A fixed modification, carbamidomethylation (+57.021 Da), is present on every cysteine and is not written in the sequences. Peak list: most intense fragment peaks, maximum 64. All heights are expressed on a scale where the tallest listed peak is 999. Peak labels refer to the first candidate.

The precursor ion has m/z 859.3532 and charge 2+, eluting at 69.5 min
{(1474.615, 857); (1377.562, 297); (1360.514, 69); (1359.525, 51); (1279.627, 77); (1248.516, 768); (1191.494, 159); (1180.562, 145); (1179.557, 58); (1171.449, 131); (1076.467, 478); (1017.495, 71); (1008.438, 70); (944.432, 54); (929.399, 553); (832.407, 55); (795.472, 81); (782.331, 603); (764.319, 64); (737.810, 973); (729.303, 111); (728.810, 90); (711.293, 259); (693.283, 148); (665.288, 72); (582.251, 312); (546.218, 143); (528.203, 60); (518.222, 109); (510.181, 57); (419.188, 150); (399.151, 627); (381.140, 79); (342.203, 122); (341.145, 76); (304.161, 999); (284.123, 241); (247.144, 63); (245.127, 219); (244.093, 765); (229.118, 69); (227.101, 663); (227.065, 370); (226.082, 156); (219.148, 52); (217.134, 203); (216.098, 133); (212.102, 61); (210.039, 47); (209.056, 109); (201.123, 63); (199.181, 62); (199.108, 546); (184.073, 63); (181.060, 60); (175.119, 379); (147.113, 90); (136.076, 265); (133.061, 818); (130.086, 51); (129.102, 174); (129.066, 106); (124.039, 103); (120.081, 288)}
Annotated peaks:
  175.119 y1 +R
  304.161 y2 +E
  419.188 y3 +D
  582.251 y4 +Y
  711.293 y5 +E
  782.331 y6 +A
  929.399 y7 +F
  1076.467 y8 +F
  1191.494 y9 +D
  1248.516 y10 +G
  1377.562 y11 +E
  1474.615 y12 +P
  737.810 y12++
  244.093 b2 +DQ
  341.145 b3 +P
  693.283 y5-H2O
  764.319 y6-H2O
  728.810 y12-H2O++
  729.303 y12-NH3++
  226.082 b2-H2O
  227.065 b2-NH3
  510.181 b5-NH3
  216.098 a2
  199.108 internal PE-CO
  227.101 internal PE
  284.123 internal PEG
  399.151 internal PEGD
  546.218 internal PEGDF
  120.081 immonium F
  136.076 immonium Y
Peptide call: DQPEGDFFAEYDER
Confidence: 99%
Not ruled out: nothing close
Modified residues: none | Calculated mass: 1716.6904 Da | Error: +0.9 ppm | Bond coverage: 12 of 13 | Source protein: PSII 6.1 kDa protein (Esi_0048_0125, D7G2S2) | Residues: 101-114 | Protein's organism: Ectocarpus siliculosus | Observed mass: 1716.692 Da | Residues the ladder does not order: D1-Q2

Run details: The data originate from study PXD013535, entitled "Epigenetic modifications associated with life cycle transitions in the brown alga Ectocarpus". Organism of origin: Ectocarpus siliculosus. The sample: strain: Ec32; material: histones from isolated nuclei; extract: acid-extracted histones, SDS-PAGE gel band, protease digest. The protease here was trypsin. The peptide ions were fragmented by HCD; the mass spectrometer was Q Exactive HF-X.